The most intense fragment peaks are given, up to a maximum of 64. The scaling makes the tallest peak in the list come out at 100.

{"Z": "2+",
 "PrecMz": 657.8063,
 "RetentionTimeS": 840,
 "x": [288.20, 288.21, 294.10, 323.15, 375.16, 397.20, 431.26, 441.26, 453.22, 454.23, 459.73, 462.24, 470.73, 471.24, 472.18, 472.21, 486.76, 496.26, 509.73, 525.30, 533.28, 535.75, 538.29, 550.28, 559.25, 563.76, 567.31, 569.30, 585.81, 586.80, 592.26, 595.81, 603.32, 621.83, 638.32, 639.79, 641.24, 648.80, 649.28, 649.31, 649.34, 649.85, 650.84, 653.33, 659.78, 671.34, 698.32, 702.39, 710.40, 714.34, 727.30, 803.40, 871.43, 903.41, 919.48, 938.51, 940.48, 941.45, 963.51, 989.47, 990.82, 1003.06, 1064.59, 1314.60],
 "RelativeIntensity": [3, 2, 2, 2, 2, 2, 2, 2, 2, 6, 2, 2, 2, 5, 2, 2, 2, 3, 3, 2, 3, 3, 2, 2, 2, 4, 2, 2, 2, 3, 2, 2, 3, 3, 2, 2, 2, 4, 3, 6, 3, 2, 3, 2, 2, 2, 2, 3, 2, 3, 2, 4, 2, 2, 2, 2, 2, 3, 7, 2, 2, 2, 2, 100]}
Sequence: STGEHEAWELR (0.65)
Peak labels:
y2	288.20
y4	603.32
y6	803.40
y7	940.48
y7^2	470.73
y9^2	563.76
prec-H2O^2	648.80
prec	1314.60
prec-H2O^2 isotope	649.31

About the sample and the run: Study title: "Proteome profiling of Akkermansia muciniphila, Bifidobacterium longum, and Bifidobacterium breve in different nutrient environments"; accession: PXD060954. Sample from Akkermansia muciniphila ATCC BAA-835. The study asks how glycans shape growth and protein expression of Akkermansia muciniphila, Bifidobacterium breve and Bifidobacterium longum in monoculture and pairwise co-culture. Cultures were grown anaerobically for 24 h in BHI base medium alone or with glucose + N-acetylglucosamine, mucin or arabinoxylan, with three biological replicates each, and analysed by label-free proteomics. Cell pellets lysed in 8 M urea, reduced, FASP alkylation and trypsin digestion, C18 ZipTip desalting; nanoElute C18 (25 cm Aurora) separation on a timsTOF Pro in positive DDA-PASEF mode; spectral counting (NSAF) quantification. Conditions of this sample: strain: ATCC BAA-835; treatment: monoculture; medium: BHI base medium; material: cell pellet; time: 24 h. Digestion enzyme: trypsin. The peptides were measured on timsTOF Pro.